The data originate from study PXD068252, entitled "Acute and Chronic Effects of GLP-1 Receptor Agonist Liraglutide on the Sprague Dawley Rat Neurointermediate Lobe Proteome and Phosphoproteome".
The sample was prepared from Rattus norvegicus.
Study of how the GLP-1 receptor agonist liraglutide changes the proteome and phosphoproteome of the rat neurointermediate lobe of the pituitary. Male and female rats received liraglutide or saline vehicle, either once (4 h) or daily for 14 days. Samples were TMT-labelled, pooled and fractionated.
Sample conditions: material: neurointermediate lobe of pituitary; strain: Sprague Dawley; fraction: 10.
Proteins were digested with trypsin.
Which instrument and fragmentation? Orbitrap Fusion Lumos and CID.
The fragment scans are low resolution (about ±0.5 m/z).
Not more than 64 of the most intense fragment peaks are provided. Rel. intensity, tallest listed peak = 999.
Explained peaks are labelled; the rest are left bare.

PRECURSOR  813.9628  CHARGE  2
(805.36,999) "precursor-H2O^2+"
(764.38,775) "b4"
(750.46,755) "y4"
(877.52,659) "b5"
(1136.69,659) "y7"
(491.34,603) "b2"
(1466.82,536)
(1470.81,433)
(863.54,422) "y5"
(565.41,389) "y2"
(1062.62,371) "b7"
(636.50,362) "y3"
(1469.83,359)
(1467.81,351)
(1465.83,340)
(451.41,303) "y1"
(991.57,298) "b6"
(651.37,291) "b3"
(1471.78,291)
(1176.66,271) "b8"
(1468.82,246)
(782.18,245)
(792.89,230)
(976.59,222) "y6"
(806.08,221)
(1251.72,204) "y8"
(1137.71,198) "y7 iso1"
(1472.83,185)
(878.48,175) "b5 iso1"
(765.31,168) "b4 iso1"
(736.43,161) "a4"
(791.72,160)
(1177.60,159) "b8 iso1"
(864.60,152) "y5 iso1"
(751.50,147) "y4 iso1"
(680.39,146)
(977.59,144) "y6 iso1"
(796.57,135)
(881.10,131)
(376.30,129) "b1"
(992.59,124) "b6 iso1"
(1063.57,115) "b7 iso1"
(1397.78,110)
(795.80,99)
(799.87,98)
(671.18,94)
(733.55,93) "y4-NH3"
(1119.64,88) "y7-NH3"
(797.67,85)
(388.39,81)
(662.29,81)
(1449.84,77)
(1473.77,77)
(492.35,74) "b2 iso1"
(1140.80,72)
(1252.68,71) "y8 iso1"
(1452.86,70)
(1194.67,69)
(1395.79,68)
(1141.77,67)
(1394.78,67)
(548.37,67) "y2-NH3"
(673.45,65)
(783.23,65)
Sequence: (+304.21)-ADC(+57.02)IINANK(+304.21) - 99%
Modified residues: a TMTpro tag on the N-terminus, carbamidomethylation on C3 and a TMTpro tag on K9; Error: +3.3 ppm; Protein's organism: Rattus norvegicus; Observed mass: 1625.911 Da; Residues whose order the peaks leave open: none